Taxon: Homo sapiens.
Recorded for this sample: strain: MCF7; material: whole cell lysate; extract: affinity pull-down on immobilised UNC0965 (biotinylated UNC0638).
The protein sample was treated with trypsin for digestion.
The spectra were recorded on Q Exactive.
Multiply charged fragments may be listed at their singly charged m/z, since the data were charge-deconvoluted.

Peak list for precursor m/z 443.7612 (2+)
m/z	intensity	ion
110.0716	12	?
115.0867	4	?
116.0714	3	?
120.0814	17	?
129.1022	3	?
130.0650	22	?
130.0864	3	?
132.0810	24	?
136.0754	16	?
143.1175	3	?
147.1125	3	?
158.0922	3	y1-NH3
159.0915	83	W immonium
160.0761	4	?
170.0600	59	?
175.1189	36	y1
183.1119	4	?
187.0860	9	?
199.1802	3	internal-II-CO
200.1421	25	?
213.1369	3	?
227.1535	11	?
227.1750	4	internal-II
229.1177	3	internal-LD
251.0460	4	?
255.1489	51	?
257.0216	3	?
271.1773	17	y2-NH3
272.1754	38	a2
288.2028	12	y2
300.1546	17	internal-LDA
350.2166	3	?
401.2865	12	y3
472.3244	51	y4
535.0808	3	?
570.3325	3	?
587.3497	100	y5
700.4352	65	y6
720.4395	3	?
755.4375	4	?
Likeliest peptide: WLDAIIR
Assignment confidence: 0.99
Alternative assignments: none
Mods: none; Precursor mass error: +0.7 ppm; Intensity explained: 60%; Bonds covered: 6 of 6; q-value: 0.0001; Protein match: Phosphatidylinositol 3,4,5-trisphosphate-dependent Rac exchanger 1 protein (PREX1, Q8TCU6)